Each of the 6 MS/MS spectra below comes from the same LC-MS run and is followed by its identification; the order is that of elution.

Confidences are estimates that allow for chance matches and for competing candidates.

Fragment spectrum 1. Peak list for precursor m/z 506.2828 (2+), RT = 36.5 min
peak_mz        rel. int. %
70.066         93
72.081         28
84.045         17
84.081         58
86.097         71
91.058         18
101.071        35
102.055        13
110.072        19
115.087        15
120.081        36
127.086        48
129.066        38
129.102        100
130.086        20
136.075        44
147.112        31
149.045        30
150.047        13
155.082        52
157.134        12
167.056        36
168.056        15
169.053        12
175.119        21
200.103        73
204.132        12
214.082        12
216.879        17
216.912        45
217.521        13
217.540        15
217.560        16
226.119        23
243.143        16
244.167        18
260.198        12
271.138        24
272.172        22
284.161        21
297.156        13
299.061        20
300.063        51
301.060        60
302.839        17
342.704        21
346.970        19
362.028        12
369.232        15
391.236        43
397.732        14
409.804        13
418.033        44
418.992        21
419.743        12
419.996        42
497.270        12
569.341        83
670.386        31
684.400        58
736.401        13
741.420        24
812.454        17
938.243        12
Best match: GAAAATPSLPR (almost certain, 99%)
Molecular formula: C43H74N14O14
Measured neutral mass: 1010.551 Da
Marked peaks:
| m/z | ion |
|---|---|
| 175.12 | y1 |
| 272.17 | y2 |
| 569.34 | y5 |
| 670.39 | y6 |
| 741.42 | y7 |
| 812.45 | y8 |
| 129.07 | b2 |
| 200.10 | b3 |
| 271.14 | b4 |
| 397.73 | y8-H2O(2+) |
| 101.07 | a2 |
| 243.14 | a4 |
| 497.27 | prec-H2O(2+) |
| 70.07 | imm(P) |
| 86.10 | imm(L/I) |

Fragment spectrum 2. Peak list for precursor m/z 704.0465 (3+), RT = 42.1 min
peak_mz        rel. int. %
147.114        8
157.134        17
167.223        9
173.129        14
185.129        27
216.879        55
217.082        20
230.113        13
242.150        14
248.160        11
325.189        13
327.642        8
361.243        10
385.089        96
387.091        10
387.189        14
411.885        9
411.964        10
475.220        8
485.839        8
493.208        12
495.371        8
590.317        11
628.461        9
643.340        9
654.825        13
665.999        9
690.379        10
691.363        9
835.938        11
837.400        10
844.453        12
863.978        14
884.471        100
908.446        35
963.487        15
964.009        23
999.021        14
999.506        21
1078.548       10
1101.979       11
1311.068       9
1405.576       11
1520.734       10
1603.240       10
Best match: IAGTPGTGGRLSPENNQVLTK (highly likely, 90%)
Molecular formula: C89H152N28O31
Measured neutral mass: 2109.118 Da
Marked peaks:
| m/z | ion |
|---|---|
| 147.11 | y1 |
| 248.16 | y2 |
| 361.24 | y3 |
| 835.94 | y16(2+) |
| 884.47 | y17(2+) |
| 999.02 | y20(2+) |
| 185.13 | b2 |
| 242.15 | b3 |
| 325.19 | b4-H2O |
| 157.13 | a2 |
| 230.11 | int(AGT) |

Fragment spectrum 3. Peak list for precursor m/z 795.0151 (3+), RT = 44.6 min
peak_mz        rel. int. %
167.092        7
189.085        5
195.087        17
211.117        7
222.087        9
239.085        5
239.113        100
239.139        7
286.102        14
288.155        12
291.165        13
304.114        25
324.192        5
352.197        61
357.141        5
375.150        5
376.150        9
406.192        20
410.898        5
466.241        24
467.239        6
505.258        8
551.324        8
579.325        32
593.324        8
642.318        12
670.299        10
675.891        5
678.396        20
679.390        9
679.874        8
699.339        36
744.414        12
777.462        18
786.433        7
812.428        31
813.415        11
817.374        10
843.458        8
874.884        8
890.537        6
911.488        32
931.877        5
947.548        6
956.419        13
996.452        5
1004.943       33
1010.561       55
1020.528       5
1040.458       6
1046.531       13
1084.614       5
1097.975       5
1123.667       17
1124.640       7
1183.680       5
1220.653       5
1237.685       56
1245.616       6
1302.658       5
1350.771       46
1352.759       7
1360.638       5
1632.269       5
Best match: TSDAPYDSADDWSEHISSSGKK (highly likely, 90%)
Molecular formula: C100H147N27O41
Measured neutral mass: 2382.023 Da
Marked peaks:
| m/z | ion |
|---|---|
| 593.32 | y6 |
| 843.46 | y8 |
| 1245.62 | y11 |
| 1360.64 | y12 |
| 817.37 | y15(2+) |
| 874.88 | y16(2+) |
| 956.42 | y17(2+) |
| 1004.94 | y18(2+) |
| 1040.46 | y19(2+) |
| 1097.98 | y20(2+) |
| 189.09 | b2 |
| 304.11 | b3 |
| 375.15 | b4 |
| 286.10 | b3-H2O |
| 357.14 | b4-H2O |

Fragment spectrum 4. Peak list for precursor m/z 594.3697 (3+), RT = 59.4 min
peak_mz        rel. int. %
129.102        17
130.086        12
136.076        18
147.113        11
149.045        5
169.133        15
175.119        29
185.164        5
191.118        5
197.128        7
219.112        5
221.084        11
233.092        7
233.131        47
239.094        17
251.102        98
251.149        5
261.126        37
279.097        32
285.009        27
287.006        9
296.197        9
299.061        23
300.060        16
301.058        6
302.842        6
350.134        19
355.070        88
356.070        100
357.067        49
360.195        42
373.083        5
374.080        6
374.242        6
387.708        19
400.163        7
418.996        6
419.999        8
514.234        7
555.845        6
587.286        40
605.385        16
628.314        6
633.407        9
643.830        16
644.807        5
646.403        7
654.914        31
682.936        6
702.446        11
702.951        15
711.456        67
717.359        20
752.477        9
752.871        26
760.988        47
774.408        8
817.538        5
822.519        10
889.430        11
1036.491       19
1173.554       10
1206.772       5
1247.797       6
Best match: M[+15.9949]LVIVVLPVRNSLRR (almost certain, 99%)
Molecular formula: C79H145N25O19S
Measured neutral mass: 1780.087 Da
Marked peaks:
| m/z | ion |
|---|---|
| 175.12 | y1 |
| 555.85 | y9(2+) |
| 605.39 | y10(2+) |
| 654.91 | y11(2+) |
| 711.46 | y12(2+) |
| 760.99 | y13(2+) |
| 817.54 | y14(2+) |
| 261.13 | b2 |
| 360.20 | b3 |
| 646.40 | y11-NH3(2+) |
| 702.45 | y12-H2O(2+) |
| 752.48 | y13-NH3(2+) |
| 197.13 | b2-CH4SO |
| 296.20 | b3-CH4SO |
| 233.13 | a2 |
| 702.95 | y12-H2O(2+) 13C |
Probably mixed in: DYAFIHFDERDGAVK (3+, m/z 594.95): y1 147.11, b2 279.10, b3 350.13, y4 374.24, y7 774.41, y8 889.43

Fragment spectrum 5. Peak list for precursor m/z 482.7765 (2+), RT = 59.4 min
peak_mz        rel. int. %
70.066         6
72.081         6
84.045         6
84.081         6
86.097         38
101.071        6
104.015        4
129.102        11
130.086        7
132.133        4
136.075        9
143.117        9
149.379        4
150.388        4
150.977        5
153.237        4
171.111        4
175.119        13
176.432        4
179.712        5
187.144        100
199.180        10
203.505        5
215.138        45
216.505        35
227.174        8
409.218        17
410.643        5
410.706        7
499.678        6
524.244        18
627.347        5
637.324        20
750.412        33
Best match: TLLLDAYR (almost certain, 99%)
Molecular formula: C44H73N11O13
Measured neutral mass: 963.538 Da
Marked peaks:
| m/z | ion |
|---|---|
| 175.12 | y1 |
| 409.22 | y3 |
| 524.24 | y4 |
| 637.32 | y5 |
| 750.41 | y6 |
| 215.14 | b2 |
| 187.14 | a2 |
| 199.18 | int(LL-CO) |
| 227.17 | int(LL) |
| 86.10 | imm(L/I) |
| 136.08 | imm(Y) |

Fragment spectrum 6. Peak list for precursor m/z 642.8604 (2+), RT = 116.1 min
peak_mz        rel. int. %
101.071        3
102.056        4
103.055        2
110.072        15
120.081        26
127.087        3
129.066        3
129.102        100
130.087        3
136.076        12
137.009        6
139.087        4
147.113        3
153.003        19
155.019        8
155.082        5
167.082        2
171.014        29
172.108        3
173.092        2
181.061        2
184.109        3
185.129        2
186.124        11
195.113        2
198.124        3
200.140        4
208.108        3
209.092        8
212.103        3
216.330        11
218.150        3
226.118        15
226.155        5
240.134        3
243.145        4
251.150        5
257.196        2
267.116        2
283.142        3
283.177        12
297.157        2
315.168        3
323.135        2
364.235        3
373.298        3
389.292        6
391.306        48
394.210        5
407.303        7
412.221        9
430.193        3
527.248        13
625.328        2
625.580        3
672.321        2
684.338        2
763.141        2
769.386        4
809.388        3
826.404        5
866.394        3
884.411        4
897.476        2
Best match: KGPEASAQRRGK (highly likely, 90%)
Molecular formula: C52H93N21O17
Measured neutral mass: 1283.706 Da
Marked peaks:
| m/z | ion |
|---|---|
| 147.11 | y1 |
| 186.12 | b2 |
| 283.18 | b3 |
| 412.22 | b4 |
| 769.39 | b8 |
| 129.10 | y1-H2O |
| 130.09 | y1-NH3 |
| 394.21 | b4-H2O |
| 101.07 | imm(Q) |
| 102.06 | imm(E) |

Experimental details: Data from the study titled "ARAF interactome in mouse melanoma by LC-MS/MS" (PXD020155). The sample was taken from Mus musculus. The sample: strain: NRAS-mutated mouse melanoma cells; material: cultured melanoma cells; medium: HAM F-12 with 10% fetal bovine serum; extract: anti-ARAF immunoprecipitation, on-bead tryptic digest. Digested with trypsin. Instrument: Q Exactive HF-X (fragmentation by HCD).